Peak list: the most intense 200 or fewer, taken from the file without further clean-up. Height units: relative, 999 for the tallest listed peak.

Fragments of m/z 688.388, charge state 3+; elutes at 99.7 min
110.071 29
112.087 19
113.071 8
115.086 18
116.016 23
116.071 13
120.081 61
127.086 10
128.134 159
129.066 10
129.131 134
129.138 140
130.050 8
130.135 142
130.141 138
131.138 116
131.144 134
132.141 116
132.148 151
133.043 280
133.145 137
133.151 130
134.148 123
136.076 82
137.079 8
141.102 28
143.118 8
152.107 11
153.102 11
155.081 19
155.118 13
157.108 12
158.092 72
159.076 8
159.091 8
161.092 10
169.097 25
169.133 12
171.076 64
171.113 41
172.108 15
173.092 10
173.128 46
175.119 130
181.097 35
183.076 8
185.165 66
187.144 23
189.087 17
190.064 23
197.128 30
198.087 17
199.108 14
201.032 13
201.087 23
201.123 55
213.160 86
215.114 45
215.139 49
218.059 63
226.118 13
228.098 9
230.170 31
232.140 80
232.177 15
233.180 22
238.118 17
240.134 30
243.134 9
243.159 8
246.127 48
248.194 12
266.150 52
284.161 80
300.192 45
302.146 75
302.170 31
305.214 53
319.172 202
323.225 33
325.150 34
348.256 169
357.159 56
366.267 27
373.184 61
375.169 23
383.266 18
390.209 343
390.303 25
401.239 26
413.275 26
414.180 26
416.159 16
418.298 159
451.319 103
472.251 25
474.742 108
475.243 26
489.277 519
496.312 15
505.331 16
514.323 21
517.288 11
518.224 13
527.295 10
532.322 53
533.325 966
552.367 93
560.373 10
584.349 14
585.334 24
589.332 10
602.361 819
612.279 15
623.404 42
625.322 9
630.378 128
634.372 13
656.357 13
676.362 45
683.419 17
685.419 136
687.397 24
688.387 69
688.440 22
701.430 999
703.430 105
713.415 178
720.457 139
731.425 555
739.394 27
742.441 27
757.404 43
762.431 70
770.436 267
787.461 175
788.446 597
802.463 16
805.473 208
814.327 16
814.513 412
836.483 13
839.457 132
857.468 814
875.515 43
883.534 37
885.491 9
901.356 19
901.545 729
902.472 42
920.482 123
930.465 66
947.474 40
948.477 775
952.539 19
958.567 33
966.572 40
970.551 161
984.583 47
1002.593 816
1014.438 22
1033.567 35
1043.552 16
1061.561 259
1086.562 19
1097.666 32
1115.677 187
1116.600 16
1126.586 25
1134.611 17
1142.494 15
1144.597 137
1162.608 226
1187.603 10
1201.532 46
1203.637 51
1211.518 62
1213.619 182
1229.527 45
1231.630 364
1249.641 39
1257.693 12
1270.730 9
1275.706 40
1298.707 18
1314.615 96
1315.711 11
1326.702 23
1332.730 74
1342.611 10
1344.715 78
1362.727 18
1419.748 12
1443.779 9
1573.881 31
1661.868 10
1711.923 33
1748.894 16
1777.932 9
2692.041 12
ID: [TMTpro]-LDPTGC[Carbamidomethyl]LTSLVLVASGR (near certain, 99%)
Mods: a TMTpro tag on the N-terminus and carbamidomethylation on C6; Formula: C83[13C]7H156N22[15N]2O28S; Calculated monoisotopic mass: 2062.1417 Da; Share of listed intensity explained: 75%; Bonds covered: 16 of 16; Neutral mass: 2062.142 Da
Identified fragments:
  112.087 immonium R-NH3
  128.134 tag reporter
  129.131 tag reporter
  129.138 tag reporter
  130.135 tag reporter
  130.141 tag reporter
  131.138 tag reporter
  131.144 tag reporter
  132.141 tag reporter
  132.148 tag reporter
  133.043 immonium C(cam)
  133.145 tag reporter
  133.151 tag reporter
  134.148 tag reporter
  143.118 VA-CO internal
  157.108 y1-H2O
  158.092 y1-NH3
  159.076 TG internal
  161.092 TS-CO internal
  171.076 TS-H2O internal
  171.113 VA internal
  173.128 SL-CO internal
  175.119 y1
  181.097 PT-H2O internal
  185.165 LV-CO internal
  187.144 LT-CO internal
  189.087 TS internal
  190.064 GC[Carbamidomethyl]-CO internal
  197.128 LT-H2O internal
  199.108 PT internal
  201.123 SL internal
  213.160 LV internal
  215.114 y2-NH3
  215.139 LT internal
  218.059 GC[Carbamidomethyl] internal
  232.140 y2
  284.161 LTS-H2O internal
  300.192 SLV internal
  302.146 y3-NH3
  302.170 LTS internal
  305.214 intact tag
  319.172 y3
  357.159 C[Carbamidomethyl]LT-H2O internal
  373.184 y4-NH3
  375.169 C[Carbamidomethyl]LT internal
  383.266 VLVA internal
  390.209 y4
  390.303 a1
  401.239 TSLV internal
  413.275 SLVL internal
  416.159 PTGC[Carbamidomethyl] internal
  418.298 b1
  472.251 y5-NH3
  489.277 y5
  505.331 a2
  533.325 b2
  584.349 y6-H2O
  585.334 y6-NH3
  602.361 y6
  630.378 b3
  683.419 y7-H2O
  688.387 prec³⁺
  701.430 y7
  703.430 a4
  713.415 b4-H2O
  731.425 b4
  757.404 y15-NH3²⁺
  770.436 b5-H2O
  788.446 b5
  814.513 y8
  883.534 y9-H2O
  901.545 y9
  920.482 a6
  930.465 b6-H2O
  948.477 b6
  984.583 y10-H2O
  1002.593 y10
  1033.567 a7
  1043.552 b7-H2O
  1061.561 b7
  1097.666 y11-H2O
  1115.677 y11
  1134.611 a8
  1144.597 b8-H2O
  1162.608 b8
  1231.630 b9-H2O
  1249.641 b9
  1257.693 y12-H2O
  1275.706 y12
  1315.711 y13-NH3
  1332.730 y13
  1344.715 b10-H2O
  1362.727 b10
  1443.779 b11-H2O

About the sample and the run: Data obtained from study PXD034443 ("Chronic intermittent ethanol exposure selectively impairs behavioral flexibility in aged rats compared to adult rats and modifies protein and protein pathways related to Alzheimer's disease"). The sample was sourced from Rattus norvegicus. Experimental condition: material: hippocampus; time: aged (70 weeks old at start); tmt mix: ethanol gavage and water gavage rats; fraction: 21. Digestion enzyme: trypsin. Instrument of acquisition: Q Exactive HF.